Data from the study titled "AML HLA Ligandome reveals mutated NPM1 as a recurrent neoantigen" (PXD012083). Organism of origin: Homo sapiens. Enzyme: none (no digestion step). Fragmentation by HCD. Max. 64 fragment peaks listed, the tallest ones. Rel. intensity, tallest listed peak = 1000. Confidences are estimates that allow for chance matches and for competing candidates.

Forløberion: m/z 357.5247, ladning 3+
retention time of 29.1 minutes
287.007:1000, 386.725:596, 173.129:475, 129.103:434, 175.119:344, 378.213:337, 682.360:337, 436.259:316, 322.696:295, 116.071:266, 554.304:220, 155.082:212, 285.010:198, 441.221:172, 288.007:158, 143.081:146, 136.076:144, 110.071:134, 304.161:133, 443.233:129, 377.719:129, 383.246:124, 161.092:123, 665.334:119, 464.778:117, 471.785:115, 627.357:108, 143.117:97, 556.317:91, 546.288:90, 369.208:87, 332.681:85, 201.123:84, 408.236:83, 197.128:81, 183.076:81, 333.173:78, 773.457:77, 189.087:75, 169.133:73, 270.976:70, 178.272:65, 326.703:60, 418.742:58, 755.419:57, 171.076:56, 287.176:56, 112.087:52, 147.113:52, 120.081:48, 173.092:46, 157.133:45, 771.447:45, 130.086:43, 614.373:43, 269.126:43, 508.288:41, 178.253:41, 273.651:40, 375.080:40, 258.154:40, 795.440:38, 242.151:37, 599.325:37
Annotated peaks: y1 +R at 175.119; y2 +E at 304.161; y3 +H at 441.221; y4 +I at 554.304; y5 +Q at 682.360; y6 +I at 795.440; b2 +ST at 189.087; y5-NH3 at 665.334; y5-H2O++ at 332.681; y5-NH3++ at 333.173; b2-H2O at 171.076; a2 at 161.092; Imm-H at 110.071; Imm-R-NH3 at 112.087
Match: STSIQIHER
ID confidence: medium
Could also be: STSLQIHER [very low]
These differ only by I and L, which have the same mass.